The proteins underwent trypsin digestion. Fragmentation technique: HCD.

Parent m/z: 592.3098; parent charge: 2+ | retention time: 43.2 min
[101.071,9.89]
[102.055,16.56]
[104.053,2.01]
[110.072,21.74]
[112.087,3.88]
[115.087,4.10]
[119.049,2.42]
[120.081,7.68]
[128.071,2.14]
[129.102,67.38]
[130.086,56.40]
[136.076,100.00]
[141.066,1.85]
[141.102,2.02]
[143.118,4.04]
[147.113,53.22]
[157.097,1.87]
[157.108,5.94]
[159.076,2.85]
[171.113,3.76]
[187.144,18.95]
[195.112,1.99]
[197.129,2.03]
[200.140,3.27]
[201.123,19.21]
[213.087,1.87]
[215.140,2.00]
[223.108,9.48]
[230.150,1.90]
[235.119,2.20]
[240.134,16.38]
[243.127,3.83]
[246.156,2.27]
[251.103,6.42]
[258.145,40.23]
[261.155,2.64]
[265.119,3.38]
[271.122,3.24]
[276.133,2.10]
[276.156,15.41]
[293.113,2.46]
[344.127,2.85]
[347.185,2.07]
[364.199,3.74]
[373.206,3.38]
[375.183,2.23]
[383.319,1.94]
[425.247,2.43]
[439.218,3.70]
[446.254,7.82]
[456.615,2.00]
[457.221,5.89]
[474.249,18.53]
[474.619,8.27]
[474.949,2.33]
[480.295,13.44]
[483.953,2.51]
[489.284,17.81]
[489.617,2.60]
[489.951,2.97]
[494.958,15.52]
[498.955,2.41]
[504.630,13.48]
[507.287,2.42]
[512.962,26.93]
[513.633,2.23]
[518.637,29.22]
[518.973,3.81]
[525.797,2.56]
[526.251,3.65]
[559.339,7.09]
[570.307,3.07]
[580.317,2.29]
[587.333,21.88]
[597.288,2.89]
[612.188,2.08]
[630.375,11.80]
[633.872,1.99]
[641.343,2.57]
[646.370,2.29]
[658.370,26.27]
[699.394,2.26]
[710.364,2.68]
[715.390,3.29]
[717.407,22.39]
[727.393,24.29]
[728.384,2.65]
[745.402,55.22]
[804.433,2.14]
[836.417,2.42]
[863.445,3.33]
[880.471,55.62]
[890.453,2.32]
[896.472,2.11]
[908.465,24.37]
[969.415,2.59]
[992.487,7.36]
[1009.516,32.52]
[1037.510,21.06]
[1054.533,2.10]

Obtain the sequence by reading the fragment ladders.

The neutral mass is 1182.605 Da for the 2+ precursor at m/z 592.3098.

y ladder from the C-terminus, baseline water + proton = 19.018:
y1 147.113: +128.095 = K
y2 276.156: +129.043 = E
y3 439.218: +163.062 = Y
y4 526.251: +87.033 = S
y5 597.288: +71.037 = A
y ion 896.472: +299.184 = a gap, left open
Between the last y ion and the whole peptide (MH+): 287.14 = perhaps M + R, or T + W (order unknown)

The b ladder begins at 1.007 (a proton) and is read from the N-terminus:
b ion 375.183: +374.176 = a gap, left open
b ion 474.249: +99.066 = V
b ion 587.333: +113.084 = L/I
b ion 658.370: +71.037 = A
b ion 745.402: +87.032 = S
b ion 908.465: +163.063 = Y
b ion 1037.510: +129.045 = E
Spacing between the final b ion and MH+ minus water: 128.09 = K

From b 375.183, y 896.472 and the neutral mass: 87.04 = S

What the steps support is {287.14}SVLASYEK; they leave the rest open. Leu and Ile weigh the same, so both are written L.

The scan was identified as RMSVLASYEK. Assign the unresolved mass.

287.14 = RM (calculated 287.142)
Whole peptide: calculated 1182.607 Da, measured 1182.605.

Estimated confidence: almost certain, 99%
Fragment ions:
ion	m/z
immonium Y	136.08
y1-H2O	129.10
y1-NH3	130.09
a8	880.47
b7	745.40
y1	147.11
y2-H2O	258.15
a9	1009.52
b6	658.37
b8	908.47
b7-H2O	727.39
a7	717.41
b5	587.33
b9	1037.51
b4	474.25
immonium E	102.06
y2	276.16
a6	630.38
internal-SY-CO	223.11
a4	446.25
a5	559.34
internal-SY	251.10
b4-NH3	457.22
immonium R-NH3	112.09
b7-H2O++	364.20
y3	439.22
y4	526.25
internal-YE-CO	265.12
b7++	373.21
b2-NH3	271.12
b5-NH3	570.31
y5	597.29
internal-AS	159.08
b6-NH3	641.34
internal-YE	293.11
b8-H2O	890.45
b3	375.18
y8	896.47
a3	347.19
immonium M	104.05
internal-AS-H2O	141.07